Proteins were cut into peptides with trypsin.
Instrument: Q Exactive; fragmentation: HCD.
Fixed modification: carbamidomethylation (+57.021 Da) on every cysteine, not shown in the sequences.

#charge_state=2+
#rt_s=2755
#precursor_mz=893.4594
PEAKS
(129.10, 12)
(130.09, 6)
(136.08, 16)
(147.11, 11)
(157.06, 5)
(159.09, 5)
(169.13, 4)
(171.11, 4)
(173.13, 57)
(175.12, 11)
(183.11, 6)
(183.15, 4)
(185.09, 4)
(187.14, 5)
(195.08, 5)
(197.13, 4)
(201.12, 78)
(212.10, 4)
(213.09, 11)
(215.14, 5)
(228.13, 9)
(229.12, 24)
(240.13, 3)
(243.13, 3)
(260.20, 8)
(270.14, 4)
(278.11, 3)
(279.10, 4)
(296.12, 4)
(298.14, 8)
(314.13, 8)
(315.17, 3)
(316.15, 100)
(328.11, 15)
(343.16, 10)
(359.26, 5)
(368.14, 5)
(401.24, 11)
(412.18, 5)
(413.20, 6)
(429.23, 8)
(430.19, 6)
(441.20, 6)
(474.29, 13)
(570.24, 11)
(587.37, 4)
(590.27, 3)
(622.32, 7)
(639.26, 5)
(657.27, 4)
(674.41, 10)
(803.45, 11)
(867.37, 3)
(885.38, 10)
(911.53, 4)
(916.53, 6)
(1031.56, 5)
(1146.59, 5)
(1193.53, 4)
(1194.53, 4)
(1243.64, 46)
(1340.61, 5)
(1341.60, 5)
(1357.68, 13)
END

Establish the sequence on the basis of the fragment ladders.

Precursor (2+) at m/z 893.4594: neutral mass 1784.904 Da.

The y-ion series, read from the C-terminus, with a start of 19.018 (water plus a proton):
y1 147.11: +128.09 = K
y2 260.20: +113.09 = L/I
y3 359.26: +99.06 = V
y4 474.29: +115.03 = D
y5 587.37: +113.08 = L/I
y6 674.41: +87.04 = S
y7 803.45: +129.04 = E
y8 916.53: +113.08 = L/I
y9 1031.56: +115.03 = D
y10 1146.59: +115.03 = D
y11 1243.64: +97.05 = P
y12 1357.68: +114.04 = N
What is left from the last y ion to MH+: 428.23 = a gap of unknown composition

b ladder, starting at 1.007 for a proton, read from the N-terminus:
b2 201.12: +200.11 = a mass that would fit L/I + S, or T + V
b3 316.15: +115.03 = D
b4 429.23: +113.08 = L/I

Combined: (200.11 Da)DLNPDDLESLDVLK. These steps give only the mass of each gap. Leu and Ile weigh the same, so both are written L.

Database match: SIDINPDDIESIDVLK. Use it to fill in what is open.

200.11 = SI (calculated 200.116)
Peptide mass: 1784.904 Da (calculated).

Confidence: 99%
Peak assignments: y1-H2O at 129.10, y1-NH3 at 130.09, y1 at 147.11, a2 at 173.13, b2-H2O at 183.11, int(PD-CO) at 185.09, b2 at 201.12, int(NP) at 212.10, int(PD) at 213.09, int(IE-CO) at 215.14, int(IN) at 228.13, int(ID) at 229.12, int(IE) at 243.13, y2 at 260.20, b3-H2O at 298.14, b3 at 316.15, int(PDD) at 328.11, int(DIN) at 343.16, y3 at 359.26, a4 at 401.24, b4 at 429.23, int(PDDI) at 441.20, y4 at 474.29, int(PDDIE) at 570.24, y5 at 587.37, y11(2+) at 622.32, int(PDDIES) at 657.27, y6 at 674.41, y7 at 803.45, y8 at 916.53, y9 at 1031.56, y10 at 1146.59, y11 at 1243.64, y12 at 1357.68